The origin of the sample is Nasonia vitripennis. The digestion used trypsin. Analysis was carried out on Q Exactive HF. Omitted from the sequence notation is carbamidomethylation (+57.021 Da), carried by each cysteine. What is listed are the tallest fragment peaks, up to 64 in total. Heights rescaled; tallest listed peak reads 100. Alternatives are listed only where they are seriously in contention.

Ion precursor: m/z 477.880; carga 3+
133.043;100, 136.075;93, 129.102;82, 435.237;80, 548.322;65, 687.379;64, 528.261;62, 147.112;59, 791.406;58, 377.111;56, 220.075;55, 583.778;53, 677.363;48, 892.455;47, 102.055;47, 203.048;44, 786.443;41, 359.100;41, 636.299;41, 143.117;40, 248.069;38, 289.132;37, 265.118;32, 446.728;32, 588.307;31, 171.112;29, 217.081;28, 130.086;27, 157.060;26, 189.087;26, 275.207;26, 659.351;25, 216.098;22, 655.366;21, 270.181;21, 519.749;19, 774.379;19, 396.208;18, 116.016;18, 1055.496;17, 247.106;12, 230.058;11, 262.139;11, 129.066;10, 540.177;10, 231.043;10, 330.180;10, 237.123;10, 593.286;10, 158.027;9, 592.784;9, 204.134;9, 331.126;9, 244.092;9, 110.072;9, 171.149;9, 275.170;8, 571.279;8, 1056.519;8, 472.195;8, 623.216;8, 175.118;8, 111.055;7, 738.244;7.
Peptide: CSEYTNEICKK, 99%
Modified residues: only the fixed ones | Chemical formula: C58H94N16O22S2 | Calculated monoisotopic mass: 1430.6170 Da | Matched intensity: 75% | Bonds covered: 10 of 10 | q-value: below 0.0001 | Protein match: Isocitrate dehydrogenase [NAD] subunit, mitochondrial (100115212, A0A7M7Q8T7) | Protein positions: 359-369 | Taxon: Nasonia vitripennis | Observed mass: 1430.618 Da | Order taken from the database: none
Fragment annotation: y1 +K 147.112 | y2 +K 275.207 | y3 +C 435.237 | y4 +I 548.322 | y5 +E 677.363 | y6 +N 791.406 | y6²⁺ 396.208 | y7 +T 892.455 | y7²⁺ 446.728 | y8²⁺ +Y 528.261 | y9²⁺ +E 592.784 | y10²⁺ +S 636.299 | b2 +CS 248.069 | b3 +E 377.111 | b4 +Y 540.177 | y1-H2O 129.102 | y1-NH3 130.086 | y5-H2O 659.351 | y5-H2O²⁺ 330.180 | y6-NH3 774.379 | y8-NH3²⁺ 519.749 | y9-H2O²⁺ 583.778 | b2-H2O 230.058 | b3-H2O 359.100 | b5-H2O 623.216 | b6-NH3 738.244 | a1 133.043 | a2 220.075 | internal SE-CO 189.087 | internal TN 216.098 | internal SE 217.081 | internal YT-CO 237.123 | internal NE 244.092 | internal YT-H2O 247.106 | internal YT 265.118 | internal CK 289.132 | Imm-E 102.055 | Imm-Y 136.075 | y9²⁺+i 593.286